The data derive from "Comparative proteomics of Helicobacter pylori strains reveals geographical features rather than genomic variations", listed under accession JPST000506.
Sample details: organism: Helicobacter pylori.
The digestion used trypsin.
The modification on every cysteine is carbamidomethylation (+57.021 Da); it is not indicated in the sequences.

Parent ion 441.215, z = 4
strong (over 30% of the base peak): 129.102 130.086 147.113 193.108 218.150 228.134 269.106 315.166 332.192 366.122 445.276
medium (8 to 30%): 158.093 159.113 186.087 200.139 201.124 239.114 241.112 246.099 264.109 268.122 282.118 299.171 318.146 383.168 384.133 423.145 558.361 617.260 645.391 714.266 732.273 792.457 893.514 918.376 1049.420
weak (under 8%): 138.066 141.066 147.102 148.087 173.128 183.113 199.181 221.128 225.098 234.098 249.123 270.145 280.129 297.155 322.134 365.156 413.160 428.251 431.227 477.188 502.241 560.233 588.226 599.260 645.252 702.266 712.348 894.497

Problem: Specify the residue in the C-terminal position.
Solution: Lysine, K.

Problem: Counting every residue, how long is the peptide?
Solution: 16 amino acid residues.

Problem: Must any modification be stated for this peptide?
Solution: No, none to report.

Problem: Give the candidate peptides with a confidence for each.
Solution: HMDGFGSHTFSLINAK 0.99

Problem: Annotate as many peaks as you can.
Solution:
129.102 y1-H2O
130.086 y1-NH3
147.113 y1
158.093 internal NA-CO
186.087 internal NA
200.139 y2-H2O
201.124 y2-NH3
218.150 y2
221.128 internal TF-CO
225.098 internal SH
228.134 internal IN
239.114 internal HT
241.112 a2
249.123 internal TF
264.109 internal GSH-H2O
269.106 b2
282.118 internal GSH
299.171 internal INA
315.166 y3-NH3
332.192 y3
366.122 b3-H2O
383.168 internal GSHT
384.133 b3
423.145 b4-H2O
428.251 y4-NH3
445.276 y4
558.361 y5
588.226 b5
645.391 y6
714.266 b7-H2O
732.273 b7
792.457 y7
893.514 y8

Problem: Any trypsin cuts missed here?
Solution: No site was missed.

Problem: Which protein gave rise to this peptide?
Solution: Catalase (katA, P77872, Helicobacter pylori), residues 192 to 207.